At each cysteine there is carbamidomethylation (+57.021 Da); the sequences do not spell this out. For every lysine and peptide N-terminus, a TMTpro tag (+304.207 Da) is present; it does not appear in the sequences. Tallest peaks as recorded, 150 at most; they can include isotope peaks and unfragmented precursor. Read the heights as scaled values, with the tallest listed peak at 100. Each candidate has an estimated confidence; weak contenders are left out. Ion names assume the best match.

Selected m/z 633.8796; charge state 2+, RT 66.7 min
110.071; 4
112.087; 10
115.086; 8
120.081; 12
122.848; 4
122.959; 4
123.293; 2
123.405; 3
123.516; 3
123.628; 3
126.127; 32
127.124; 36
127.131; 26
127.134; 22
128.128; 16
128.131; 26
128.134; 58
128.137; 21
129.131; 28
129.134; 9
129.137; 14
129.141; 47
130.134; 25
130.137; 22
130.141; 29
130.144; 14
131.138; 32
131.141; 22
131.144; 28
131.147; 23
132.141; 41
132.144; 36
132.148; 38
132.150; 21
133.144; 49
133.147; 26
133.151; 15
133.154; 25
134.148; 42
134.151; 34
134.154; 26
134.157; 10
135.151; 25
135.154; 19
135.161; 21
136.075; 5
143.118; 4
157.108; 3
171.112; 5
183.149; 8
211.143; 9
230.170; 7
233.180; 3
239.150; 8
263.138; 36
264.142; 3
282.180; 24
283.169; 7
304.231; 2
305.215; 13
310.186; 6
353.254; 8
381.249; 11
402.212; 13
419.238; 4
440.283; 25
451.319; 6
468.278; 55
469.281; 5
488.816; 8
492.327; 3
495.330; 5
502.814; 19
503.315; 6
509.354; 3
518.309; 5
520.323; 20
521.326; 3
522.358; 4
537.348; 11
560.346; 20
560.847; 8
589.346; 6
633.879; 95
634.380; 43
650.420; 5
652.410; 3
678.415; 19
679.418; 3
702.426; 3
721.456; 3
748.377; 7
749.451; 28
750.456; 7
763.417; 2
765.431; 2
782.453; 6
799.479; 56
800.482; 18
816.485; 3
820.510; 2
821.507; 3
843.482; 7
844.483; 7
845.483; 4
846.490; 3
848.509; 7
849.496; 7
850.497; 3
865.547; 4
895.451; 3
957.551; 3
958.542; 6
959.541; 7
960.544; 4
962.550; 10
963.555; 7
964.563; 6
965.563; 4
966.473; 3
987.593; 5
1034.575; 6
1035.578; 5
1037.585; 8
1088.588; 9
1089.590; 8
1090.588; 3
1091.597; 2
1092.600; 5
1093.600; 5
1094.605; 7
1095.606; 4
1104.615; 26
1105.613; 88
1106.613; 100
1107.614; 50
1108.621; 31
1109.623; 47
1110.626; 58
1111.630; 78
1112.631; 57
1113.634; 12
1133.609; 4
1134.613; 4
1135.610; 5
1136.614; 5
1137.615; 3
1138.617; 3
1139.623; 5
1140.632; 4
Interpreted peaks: 263.138 y_2+ +PF, 419.238 y_3+ +R, 518.309 y_4+ +V, 589.346 y_5+ +A, 702.426 y_6+ +L, 799.479 y_7+ +P, 468.278 b_1+ +Y, 678.415 b_3+ +PL, 749.451 b_4+ +A, 848.509 b_5+ +V, 502.814 b_6++ +R, 402.212 y_3-NH3+, 782.453 y_7-NH3+, 987.593 b_6-NH3+, 440.283 a_1+, 650.420 a_3+, 721.456 a_4+, 633.879 precursor++, 282.180 int PLA, 381.249 int PLAV, 537.348 int PLAVR, 112.087 immonium R-NH3, 120.081 immonium F, 136.075 immonium Y, 305.215 intact tag, 126.127 reporter, 127.124 reporter, 127.131 reporter, 127.134 reporter, 128.128 reporter, 128.131 reporter, 128.134 reporter, 128.137 reporter, 129.131 reporter, 129.134 reporter, 129.137 reporter, 129.141 reporter, 130.134 reporter, 130.137 reporter, 130.141 reporter, 130.144 reporter, 131.138 reporter, 131.141 reporter, 131.144 reporter, 131.147 reporter, 132.141 reporter, 132.144 reporter, 132.148 reporter, 132.150 reporter, 133.144 reporter, 133.147 reporter, 133.151 reporter, 133.154 reporter, 134.148 reporter, 134.151 reporter, 134.154 reporter, 134.157 reporter, 135.151 reporter, 135.154 reporter, 135.161 reporter, 264.142 y_2+ isotope, 469.281 b_1+ isotope, 503.315 b_6++ isotope, 634.380 precursor++ isotope, 679.418 b_3+ isotope, 750.456 b_4+ isotope, 800.482 y_7+ isotope
Match: YPLAVRPF
Reliability: 0.99
Competing matches: none
Modifications: only the fixed ones | Calculated mass: 1265.7457 Da | Precursor mass error: -0.8 ppm | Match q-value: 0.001 | Observed mass: 1265.745 Da | Termini: one end was not made by the enzyme | Residues whose order the peaks leave open: P7-F8

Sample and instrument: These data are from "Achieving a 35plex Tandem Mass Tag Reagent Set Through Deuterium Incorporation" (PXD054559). In terms of species, the sample is from Homo sapiens. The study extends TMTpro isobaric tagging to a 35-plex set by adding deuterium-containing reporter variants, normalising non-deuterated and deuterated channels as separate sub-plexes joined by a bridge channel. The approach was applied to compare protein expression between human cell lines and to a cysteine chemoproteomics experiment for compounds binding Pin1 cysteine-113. Experimental condition: material: cells. The digesting enzyme was trypsin. Fragment ions were generated by HCD.